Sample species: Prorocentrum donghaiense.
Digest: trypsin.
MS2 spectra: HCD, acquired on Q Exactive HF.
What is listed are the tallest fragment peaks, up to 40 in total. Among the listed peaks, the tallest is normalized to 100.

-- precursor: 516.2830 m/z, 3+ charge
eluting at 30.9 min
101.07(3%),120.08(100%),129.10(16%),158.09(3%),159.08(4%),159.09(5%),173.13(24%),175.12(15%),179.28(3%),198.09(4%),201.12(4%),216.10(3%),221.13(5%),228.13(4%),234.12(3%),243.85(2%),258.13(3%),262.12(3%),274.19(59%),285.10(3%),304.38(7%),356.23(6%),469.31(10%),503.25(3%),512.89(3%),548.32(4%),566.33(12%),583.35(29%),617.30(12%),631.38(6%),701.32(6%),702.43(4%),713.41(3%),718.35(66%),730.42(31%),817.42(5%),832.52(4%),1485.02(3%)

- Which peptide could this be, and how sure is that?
  KGVAINFVTNNDVR
Confidence: 0.99

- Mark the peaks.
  {"F immonium": 120.08, "y1-NH3": 158.09, "int VT-CO": 173.13, "y1": 175.12, "int TN-H2O": 198.09, "int VT": 201.12, "int TN": 216.10, "int IN": 228.13, "int NF-CO": 234.12, "int NF": 262.12, "y2": 274.19, "b4": 356.23, "b5": 469.31, "y4": 503.25, "b6-NH3": 566.33, "b6": 583.35, "y5": 617.30, "y6-NH3": 701.32, "a7": 702.43, "b7-NH3": 713.41, "y6": 718.35, "b7": 730.42, "y7": 817.42}

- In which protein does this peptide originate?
  RNA helicase (PCOR1329_LOCUS2395, A0ABN9PIV8, Prorocentrum cordatum), residues 354 to 367; number of other genes with the same peptide: 1.

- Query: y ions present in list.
  y1, y2, y4, y5, y6 and y7.